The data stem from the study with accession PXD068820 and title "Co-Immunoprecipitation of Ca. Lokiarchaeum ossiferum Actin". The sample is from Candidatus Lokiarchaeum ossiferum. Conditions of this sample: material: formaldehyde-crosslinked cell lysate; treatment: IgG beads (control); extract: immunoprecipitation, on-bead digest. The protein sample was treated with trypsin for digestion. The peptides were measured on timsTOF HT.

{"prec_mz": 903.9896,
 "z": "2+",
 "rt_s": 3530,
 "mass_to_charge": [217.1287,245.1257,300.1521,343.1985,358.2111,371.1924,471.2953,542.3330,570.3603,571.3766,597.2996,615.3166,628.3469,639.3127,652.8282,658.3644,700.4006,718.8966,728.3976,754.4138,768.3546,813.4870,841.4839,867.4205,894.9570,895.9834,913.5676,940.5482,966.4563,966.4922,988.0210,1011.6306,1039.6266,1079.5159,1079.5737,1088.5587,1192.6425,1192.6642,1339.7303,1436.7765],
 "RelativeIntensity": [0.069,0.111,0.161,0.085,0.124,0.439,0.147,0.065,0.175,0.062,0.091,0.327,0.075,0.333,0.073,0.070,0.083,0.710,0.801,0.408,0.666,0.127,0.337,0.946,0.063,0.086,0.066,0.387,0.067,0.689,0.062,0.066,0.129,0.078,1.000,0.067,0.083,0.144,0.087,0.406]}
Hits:
1. IGEAPFILVVESQNYK	99%
Modifications: none
Elemental formula: C84H131N19O25
Calculated mass: 1805.9564 Da
Precursor error: +4.6 ppm
Bond coverage: 9 of 15
Protein: 1-deoxy-D-xylulose-5-phosphate synthase (NEF87_004248, A0ABY6HWR4)
Protein positions: 567-582
Organism: Candidatus Lokiarchaeum
Measured neutral mass: 1805.965 Da
Stretches of unproven order: I1-E3, S12-K16
Peak assignments: 300.1521 b(3); 343.1985 a(4); 358.2111 int(PFI); 371.1924 b(4); 471.2953 int(PFIL); 597.2996 b(6)-H2O; 615.3166 b(6); 639.3127 y(5); 700.4006 a(7); 718.8966 y(12)++; 728.3976 b(7); 754.4138 y(13)++; 768.3546 y(6); 813.4870 a(8); 841.4839 b(8); 867.4205 y(7); 940.5482 b(9); 966.4922 y(8); 1011.6306 a(10); 1039.6266 b(10); 1079.5737 y(9); 1192.6642 y(10); 1339.7303 y(11); 1436.7765 y(12)